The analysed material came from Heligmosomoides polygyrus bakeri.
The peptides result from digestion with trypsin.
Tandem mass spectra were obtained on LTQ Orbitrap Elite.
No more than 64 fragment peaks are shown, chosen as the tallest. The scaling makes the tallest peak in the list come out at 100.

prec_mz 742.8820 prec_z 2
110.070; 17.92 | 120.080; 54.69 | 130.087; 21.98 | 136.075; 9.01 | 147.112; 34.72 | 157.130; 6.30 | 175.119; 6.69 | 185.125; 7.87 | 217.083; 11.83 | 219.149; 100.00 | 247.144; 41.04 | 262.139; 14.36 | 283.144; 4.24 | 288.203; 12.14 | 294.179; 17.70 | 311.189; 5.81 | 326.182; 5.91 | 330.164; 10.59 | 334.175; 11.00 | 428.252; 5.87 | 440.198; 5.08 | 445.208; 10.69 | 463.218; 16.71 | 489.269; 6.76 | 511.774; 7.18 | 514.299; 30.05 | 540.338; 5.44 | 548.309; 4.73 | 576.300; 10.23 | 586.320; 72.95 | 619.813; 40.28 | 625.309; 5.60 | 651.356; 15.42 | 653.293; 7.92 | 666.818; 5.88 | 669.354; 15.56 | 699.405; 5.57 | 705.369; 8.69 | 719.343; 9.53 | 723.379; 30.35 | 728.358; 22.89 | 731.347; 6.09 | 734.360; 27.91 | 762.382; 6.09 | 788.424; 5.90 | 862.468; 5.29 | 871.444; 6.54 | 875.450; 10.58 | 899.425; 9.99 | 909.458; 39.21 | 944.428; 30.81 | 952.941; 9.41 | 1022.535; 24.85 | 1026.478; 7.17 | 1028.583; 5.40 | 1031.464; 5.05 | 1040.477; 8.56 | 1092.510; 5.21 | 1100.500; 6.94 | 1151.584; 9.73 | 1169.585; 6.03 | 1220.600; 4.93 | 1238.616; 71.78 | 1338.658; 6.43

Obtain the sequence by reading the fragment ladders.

Precursor (2+) at m/z 742.8820: neutral mass 1483.749 Da.

y ladder from the C-terminus, baseline water + proton = 19.018:
y1 147.112: +128.094 = K
y2 262.139: +115.027 = D
y4 489.269: +227.130 = a gap (could be A + R, or L/I + N, or Q + V, in either order)
y5 586.320: +97.051 = P
y6 723.379: +137.059 = H
y7 909.458: +186.079 = W
y8 1022.535: +113.077 = L/I
y9 1151.584: +129.049 = E
y10 1238.616: +87.032 = S
From the final y ion to the full peptide (MH+): 246.14 = a gap (could be F + V, in either order)

b ladder (N-terminus first), start = proton (1.007):
b2 247.144: +246.137 = a gap (could be F + V, in either order)
b3 334.175: +87.031 = S
b4 463.218: +129.043 = E
b5 576.300: +113.082 = L/I
b6 762.382: +186.082 = W
b? 1338.658: +576.276 = a gap, left open
Last b -> MH+ - H2O (whole peptide): 128.09 = K

Combined: {246.137}SELWHP{227.130}DK. These steps give only the mass of each gap. L is written for L/I.

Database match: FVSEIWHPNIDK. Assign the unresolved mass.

- FV: calculated 246.137, observed 246.137
- NI: calculated 227.127, observed 227.130
Whole peptide: calculated 1483.746 Da, measured 1483.749.

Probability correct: 99%
Labelled peaks: imm H (110.070), imm F (120.080), y1-NH3 (130.087), y1 (147.112), internal SE (217.083), a2 (219.149), b2 (247.144), y2 (262.139), internal SEI (330.164), b3 (334.175), b4-H2O (445.208), b4 (463.218), y4 (489.269), y8++ (511.774), a5 (548.309), b5 (576.300), y5 (586.320), y10++ (619.813), y6-H2O (705.369), y6 (723.379), parent-NH3++ (734.360), b6 (762.382), y7 (909.458), y8 (1022.535), y9 (1151.584), y10-H2O (1220.600), y10 (1238.616), b11 (1338.658)